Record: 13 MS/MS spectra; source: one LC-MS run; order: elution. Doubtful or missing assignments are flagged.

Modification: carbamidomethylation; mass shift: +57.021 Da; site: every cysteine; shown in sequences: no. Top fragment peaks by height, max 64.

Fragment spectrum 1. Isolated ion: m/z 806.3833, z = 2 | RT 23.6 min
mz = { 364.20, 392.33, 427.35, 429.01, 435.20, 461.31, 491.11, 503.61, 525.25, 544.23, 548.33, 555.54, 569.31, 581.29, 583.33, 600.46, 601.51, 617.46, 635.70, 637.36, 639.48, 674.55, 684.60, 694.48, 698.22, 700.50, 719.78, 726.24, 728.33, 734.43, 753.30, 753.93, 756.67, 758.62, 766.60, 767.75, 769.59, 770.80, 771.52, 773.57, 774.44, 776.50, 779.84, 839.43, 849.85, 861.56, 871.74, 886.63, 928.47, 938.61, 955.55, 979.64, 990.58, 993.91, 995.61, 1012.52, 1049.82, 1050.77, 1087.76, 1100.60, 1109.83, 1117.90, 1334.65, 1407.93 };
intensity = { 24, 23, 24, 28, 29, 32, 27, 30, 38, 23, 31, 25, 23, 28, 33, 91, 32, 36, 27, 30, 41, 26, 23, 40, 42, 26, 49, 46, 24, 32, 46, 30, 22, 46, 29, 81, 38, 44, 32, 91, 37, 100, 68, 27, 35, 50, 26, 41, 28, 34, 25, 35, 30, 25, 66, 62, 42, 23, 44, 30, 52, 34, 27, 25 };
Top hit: SHGQDYLVGNKLSR, carrying a potassium ion in place of a proton (+37.956 Da) at an undetermined site
Certainty: 90%
Labelled peaks: 392.33 (b4-H2O) | 503.61 (y4) | 555.54 (b10++) | 617.46 (y5) | 674.55 (y6) | 694.48 (y12++) | 726.24 (b6) | 756.67 (y7-NH3) | 773.57 (y7) | 774.44 (y7 13C) | 839.43 (b7) | 886.63 (y8) | 938.61 (b8) | 995.61 (b9) | 1049.82 (y9) | 1050.77 (y9 13C)

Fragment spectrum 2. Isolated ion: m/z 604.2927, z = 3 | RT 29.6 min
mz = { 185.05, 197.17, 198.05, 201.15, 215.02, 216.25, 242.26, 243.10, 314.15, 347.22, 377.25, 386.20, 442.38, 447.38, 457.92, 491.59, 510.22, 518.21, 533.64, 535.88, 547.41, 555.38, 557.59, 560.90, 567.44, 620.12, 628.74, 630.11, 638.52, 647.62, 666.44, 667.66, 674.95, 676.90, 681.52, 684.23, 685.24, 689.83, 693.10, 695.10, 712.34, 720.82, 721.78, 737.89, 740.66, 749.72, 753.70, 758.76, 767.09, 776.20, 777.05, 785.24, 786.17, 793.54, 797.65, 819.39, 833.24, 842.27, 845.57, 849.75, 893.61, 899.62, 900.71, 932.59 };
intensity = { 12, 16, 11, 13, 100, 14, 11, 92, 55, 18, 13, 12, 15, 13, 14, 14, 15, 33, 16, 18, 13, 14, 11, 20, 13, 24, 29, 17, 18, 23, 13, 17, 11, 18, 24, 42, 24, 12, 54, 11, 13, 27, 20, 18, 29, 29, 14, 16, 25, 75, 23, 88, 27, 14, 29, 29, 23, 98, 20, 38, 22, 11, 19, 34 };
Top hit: LEALKEGGGSLAEYHAK and a calcium ion in place of two protons (+37.947 Da), position not fixed by the fragments
Certainty: 90%
Labelled peaks: 215.02 (a2) | 243.10 (b2) | 314.15 (b3) | 447.38 (b9++) | 518.21 (y4) | 547.41 (b11++) | 555.38 (b5) | 628.74 (y12++) | 693.10 (y13++) | 749.72 (y14++) | 785.24 (y15++) | 797.65 (b15++) | 849.75 (y16++)

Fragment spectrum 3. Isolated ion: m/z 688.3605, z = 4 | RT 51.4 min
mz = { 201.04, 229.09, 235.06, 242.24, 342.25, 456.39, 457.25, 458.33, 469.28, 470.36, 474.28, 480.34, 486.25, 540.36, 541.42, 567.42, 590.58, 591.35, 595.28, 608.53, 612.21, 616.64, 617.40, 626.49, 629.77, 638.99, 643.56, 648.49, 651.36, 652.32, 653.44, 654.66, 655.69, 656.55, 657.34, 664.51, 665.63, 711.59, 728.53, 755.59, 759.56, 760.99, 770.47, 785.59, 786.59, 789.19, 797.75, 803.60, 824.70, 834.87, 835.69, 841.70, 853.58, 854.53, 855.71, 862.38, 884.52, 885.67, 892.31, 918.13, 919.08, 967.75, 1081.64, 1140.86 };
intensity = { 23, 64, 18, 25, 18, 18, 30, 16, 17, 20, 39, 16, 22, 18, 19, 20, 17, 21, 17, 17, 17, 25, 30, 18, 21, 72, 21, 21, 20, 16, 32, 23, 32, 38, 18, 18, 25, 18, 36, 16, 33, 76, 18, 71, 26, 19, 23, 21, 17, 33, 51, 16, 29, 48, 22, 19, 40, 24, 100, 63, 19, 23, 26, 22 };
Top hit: VELKPGETLNVNFHLRTDPDQQAK with an M+1 precursor
Certainty: 45%
Lower-ranked matches: VELKPGETLNVN(deam)FHLRTDPDQQAK, 25%; VELKPGETLN(deam)VNFHLRTDPDQQAK, 15%; another sequence or form, 15%
Labelled peaks under the best match: 201.04 (a2 or y2-NH3) | 229.09 (b2) | 342.25 (b3) | 457.25 (y4-NH3) | 470.36 (b4) | 474.28 (y4) | 486.25 (y12+++) | 541.42 (b10++) | 567.42 (b5) | 595.28 (y15+++) | 638.99 (b12-H2O++) | 728.53 (y12++) | 759.56 (b20+++) | 760.99 (y20+++) | 785.59 (y13++) | 803.60 (y21+++) | 834.87 (y14++) | 854.53 (b8) | 855.71 (b8 13C) | 884.52 (y23+++ or y8-H2O) | 892.31 (y15++) | 967.75 (b9) | 1081.64 (b10) | 1140.86 (y20++)

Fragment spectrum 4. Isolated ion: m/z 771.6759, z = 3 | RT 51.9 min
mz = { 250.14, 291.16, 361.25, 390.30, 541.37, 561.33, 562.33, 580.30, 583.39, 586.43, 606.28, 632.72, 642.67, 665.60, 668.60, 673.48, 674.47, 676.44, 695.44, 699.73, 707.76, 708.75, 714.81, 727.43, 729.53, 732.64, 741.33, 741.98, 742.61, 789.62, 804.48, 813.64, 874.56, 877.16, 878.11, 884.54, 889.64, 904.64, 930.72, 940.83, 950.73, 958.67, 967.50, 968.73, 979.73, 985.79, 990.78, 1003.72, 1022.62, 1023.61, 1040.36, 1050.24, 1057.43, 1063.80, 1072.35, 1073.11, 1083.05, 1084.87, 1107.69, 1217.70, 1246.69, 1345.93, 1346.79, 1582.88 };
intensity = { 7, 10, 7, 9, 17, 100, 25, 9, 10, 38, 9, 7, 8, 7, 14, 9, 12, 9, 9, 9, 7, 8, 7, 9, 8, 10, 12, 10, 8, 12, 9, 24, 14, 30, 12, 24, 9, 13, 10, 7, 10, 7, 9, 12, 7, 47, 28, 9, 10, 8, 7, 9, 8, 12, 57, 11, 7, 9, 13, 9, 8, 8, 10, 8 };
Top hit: VAYSDDGVTWTEYKDPETSK with a sodium ion in place of a proton (+21.982 Da); the site is not settled
Certainty: 90%
Labelled peaks: 561.33 (y5) | 562.33 (y5 13C) | 586.43 (y15+++) | 676.44 (y6) | 804.48 (y7) | 877.16 (b15++) | 967.50 (y8) | 990.78 (y17++) | 1040.36 (b18++) | 1072.35 (y18++) | 1107.69 (y19++) | 1217.70 (b11)

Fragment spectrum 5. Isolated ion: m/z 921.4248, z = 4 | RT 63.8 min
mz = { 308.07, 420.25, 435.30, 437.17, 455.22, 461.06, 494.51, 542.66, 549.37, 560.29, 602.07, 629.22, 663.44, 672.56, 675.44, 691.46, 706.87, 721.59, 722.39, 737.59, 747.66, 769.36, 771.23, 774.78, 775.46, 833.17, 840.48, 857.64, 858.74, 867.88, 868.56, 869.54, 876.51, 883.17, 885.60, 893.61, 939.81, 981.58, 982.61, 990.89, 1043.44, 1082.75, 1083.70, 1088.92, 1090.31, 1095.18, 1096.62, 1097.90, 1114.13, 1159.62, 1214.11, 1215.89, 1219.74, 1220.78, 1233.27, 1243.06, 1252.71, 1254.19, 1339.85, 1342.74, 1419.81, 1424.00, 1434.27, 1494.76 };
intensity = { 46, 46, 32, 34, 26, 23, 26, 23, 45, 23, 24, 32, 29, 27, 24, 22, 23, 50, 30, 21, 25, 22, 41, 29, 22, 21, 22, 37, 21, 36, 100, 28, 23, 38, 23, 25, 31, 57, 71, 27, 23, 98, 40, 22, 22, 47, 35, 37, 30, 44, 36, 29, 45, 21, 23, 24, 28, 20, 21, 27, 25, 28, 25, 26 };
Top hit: unassigned

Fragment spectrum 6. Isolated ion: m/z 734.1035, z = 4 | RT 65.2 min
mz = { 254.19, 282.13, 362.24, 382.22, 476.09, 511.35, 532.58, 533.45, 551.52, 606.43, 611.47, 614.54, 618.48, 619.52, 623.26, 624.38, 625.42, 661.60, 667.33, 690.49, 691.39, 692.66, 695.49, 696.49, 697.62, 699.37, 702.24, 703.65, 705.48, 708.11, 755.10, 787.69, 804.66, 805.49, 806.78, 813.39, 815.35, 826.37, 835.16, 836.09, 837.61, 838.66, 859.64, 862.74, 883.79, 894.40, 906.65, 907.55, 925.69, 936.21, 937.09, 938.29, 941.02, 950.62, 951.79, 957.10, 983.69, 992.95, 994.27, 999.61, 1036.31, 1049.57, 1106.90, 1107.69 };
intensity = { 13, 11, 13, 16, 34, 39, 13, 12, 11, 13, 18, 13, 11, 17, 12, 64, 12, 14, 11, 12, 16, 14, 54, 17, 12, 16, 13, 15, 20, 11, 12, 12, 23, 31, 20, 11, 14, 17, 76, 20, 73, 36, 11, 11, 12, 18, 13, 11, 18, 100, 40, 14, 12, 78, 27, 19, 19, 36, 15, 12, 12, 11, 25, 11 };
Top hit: RPQELVNLLSDPDQGVEVTGHYETAK with a calcium ion in place of two protons (+37.947 Da); the site is not settled
Certainty: 40%
Lower-ranked matches: another sequence or form, 60%
Labelled peaks: 254.19 (b2) | 382.22 (b3) | 476.09 (b8++) | 511.35 (b4) | 532.58 (b9++) | 606.43 (b5-H2O) | 611.47 (y5) | 624.38 (b5 or y17+++) | 695.49 (a6) | 705.48 (b6-H2O) | 805.49 (y7) | 835.16 (y15++) | 837.61 (b7) | 838.66 (b7 13C) | 936.21 (y17++) | 950.62 (b8) | 951.79 (b8 13C)

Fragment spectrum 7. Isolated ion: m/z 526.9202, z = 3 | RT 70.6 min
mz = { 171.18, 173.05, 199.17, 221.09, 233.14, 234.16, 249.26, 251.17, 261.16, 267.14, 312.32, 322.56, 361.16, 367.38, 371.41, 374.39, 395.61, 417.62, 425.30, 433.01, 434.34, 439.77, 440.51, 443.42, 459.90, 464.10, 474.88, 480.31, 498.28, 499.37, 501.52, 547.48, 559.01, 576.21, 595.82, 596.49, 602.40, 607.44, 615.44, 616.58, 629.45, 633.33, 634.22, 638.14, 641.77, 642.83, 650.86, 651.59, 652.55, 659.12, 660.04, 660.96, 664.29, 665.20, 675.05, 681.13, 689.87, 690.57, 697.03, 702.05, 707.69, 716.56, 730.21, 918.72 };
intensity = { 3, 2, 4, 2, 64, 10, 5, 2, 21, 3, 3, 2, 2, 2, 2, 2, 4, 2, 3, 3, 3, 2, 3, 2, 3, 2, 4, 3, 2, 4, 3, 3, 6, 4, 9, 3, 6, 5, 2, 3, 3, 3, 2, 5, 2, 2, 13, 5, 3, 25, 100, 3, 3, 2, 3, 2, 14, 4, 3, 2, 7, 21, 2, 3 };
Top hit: unidentified

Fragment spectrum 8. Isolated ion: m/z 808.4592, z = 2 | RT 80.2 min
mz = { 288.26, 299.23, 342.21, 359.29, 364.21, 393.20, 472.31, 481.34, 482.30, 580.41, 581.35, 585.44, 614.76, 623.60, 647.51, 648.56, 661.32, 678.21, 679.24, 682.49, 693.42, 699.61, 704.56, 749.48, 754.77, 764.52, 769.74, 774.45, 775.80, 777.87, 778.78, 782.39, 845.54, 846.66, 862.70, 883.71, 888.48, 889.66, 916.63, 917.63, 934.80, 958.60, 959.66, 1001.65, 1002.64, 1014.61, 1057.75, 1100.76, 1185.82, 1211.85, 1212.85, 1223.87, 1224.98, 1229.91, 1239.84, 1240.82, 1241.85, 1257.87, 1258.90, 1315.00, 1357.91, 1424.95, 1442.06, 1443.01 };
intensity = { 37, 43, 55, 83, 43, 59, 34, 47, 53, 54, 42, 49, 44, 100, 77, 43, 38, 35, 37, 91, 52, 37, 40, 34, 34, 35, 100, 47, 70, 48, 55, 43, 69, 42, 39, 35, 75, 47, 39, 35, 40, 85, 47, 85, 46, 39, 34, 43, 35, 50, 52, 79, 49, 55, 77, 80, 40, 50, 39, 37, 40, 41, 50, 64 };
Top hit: QLEQVIAINLLPSR with a sodium ion in place of a proton (+21.982 Da); the site is not settled
Certainty: 90%
Labelled peaks: 359.29 (y3) | 393.20 (b3) | 472.31 (y4) | 585.44 (y5) | 699.61 (y6) | 883.71 (y8) | 1223.87 (y11) | 1224.98 (y11 13C) | 1257.87 (b11) | 1258.90 (b11 13C)

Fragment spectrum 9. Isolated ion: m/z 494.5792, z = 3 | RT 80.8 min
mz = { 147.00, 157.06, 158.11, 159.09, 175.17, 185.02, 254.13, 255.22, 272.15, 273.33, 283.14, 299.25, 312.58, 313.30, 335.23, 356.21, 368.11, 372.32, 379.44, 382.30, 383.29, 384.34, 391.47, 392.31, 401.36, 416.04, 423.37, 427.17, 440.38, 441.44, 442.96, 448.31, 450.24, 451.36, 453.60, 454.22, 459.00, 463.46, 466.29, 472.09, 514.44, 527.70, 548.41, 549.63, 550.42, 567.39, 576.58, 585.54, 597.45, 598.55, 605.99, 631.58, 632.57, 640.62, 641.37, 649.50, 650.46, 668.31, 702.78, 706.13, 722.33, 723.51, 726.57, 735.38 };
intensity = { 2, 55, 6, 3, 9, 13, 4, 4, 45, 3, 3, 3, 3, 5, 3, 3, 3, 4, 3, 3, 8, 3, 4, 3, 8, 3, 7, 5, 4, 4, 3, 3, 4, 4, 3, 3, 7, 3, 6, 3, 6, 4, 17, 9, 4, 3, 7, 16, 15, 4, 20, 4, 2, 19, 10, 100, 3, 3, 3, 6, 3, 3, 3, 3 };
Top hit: no peptide assigned

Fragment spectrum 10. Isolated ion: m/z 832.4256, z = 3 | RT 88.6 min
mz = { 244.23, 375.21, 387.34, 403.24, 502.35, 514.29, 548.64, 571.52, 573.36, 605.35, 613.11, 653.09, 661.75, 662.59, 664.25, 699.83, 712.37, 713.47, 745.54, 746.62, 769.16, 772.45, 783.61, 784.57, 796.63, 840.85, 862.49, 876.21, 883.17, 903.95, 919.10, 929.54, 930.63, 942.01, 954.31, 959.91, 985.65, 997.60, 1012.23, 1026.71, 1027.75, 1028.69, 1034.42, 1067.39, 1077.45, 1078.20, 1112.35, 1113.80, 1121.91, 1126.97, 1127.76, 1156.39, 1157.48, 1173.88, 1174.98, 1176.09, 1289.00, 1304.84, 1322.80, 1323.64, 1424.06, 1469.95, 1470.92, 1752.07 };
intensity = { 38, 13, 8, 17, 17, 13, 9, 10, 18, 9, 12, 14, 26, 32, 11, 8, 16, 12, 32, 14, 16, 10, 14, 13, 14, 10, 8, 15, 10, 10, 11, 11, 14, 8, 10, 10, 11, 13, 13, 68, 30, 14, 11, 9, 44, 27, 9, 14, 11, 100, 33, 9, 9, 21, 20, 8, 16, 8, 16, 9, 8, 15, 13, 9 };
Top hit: IAAFADAAVEPIDFPIAPAYAVPK with a potassium ion in place of a proton (+37.956 Da); the site is not settled
Certainty: 40%
Lower-ranked matches: another sequence or form, 60%
Labelled peaks: 244.23 (y2) | 403.24 (b4) | 514.29 (y10++) | 571.52 (b6-H2O) | 653.09 (b13-H2O++) | 745.54 (y7) | 746.62 (y7 13C) | 840.85 (b16++) | 876.21 (b17++) | 883.17 (y16++) | 929.54 (y9) | 954.31 (y18++) | 997.60 (b10) | 1026.71 (y10) | 1027.75 (y10 13C) | 1077.45 (b21++) | 1126.97 (b22++) | 1156.39 (y22++) | 1173.88 (y11) | 1289.00 (y12) | 1322.80 (b13) | 1323.64 (b13 13C) | 1469.95 (b14) | 1470.92 (b14 13C)

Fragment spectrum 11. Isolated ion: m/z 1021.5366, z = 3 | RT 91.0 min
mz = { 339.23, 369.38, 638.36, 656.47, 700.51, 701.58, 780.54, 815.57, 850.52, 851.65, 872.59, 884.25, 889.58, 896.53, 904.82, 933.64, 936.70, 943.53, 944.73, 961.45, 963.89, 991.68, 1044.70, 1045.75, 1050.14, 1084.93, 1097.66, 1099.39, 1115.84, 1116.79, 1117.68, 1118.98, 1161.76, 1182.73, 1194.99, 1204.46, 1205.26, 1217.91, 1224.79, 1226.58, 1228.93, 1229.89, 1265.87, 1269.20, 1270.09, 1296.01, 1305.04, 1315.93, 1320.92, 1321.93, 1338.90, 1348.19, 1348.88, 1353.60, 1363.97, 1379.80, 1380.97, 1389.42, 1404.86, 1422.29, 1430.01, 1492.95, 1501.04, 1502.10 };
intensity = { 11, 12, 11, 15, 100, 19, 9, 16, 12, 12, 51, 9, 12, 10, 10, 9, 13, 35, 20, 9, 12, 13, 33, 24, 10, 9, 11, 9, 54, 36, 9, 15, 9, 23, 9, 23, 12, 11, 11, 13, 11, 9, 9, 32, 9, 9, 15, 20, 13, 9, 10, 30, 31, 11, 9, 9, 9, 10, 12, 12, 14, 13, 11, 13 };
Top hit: none found

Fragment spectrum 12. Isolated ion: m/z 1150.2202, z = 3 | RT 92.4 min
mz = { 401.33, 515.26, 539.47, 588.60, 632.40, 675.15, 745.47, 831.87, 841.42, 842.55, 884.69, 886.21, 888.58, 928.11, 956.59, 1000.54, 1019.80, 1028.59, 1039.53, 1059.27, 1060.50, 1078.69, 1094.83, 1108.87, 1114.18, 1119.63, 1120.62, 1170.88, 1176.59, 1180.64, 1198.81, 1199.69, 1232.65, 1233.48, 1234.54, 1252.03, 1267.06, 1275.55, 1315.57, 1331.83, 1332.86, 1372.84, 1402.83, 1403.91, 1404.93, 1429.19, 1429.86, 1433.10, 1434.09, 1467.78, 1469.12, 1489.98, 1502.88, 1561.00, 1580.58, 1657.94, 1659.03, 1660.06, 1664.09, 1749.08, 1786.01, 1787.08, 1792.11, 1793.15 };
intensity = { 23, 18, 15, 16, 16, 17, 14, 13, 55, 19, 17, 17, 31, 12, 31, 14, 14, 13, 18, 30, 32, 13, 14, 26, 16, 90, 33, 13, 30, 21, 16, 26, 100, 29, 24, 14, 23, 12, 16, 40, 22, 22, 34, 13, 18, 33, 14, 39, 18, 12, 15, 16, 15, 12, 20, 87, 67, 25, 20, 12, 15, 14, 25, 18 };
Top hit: not identified

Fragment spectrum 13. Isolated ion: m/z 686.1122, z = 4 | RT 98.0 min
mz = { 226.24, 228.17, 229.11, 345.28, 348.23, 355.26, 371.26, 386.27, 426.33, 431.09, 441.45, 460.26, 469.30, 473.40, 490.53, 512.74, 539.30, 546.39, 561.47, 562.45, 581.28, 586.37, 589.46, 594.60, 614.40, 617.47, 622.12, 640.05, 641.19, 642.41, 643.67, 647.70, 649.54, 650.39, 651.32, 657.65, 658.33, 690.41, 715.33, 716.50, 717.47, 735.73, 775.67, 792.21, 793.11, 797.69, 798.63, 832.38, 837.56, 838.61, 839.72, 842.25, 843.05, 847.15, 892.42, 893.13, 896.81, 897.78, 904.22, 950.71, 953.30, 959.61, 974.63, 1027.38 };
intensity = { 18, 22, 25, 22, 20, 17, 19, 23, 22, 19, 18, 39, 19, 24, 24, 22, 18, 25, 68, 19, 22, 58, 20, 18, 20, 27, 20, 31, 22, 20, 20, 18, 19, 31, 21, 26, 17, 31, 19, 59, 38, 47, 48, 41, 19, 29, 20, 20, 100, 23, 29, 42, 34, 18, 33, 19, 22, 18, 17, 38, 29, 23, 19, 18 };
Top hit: VKEDEDDKTVLDLAVVLFETATLR + a sodium ion in place of a proton (+21.982 Da) (site open)
Certainty: 90%
Labelled peaks: 228.17 (b2) | 460.26 (y4) | 561.47 (y5) | 562.45 (y5 13C) | 690.41 (y6) | 716.50 (b6) | 735.73 (y13++) | 792.21 (y14++) | 797.69 (b14++) | 837.56 (y7) | 838.61 (y7 13C) | 847.15 (b15++) | 892.42 (y16++) | 896.81 (b16++) | 950.71 (y8) | 953.30 (b17++) | 959.61 (b8)

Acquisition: The analysed material came from Ovis aries. Experimental condition: strain: Ile-de-France; material: granulosa cells from preovulatory follicles; fraction: gel band 3. The peptides come from proteins digested with trypsin. Run on LTQ Orbitrap Velos. Fragment m/z values are accurate only to about 0.5.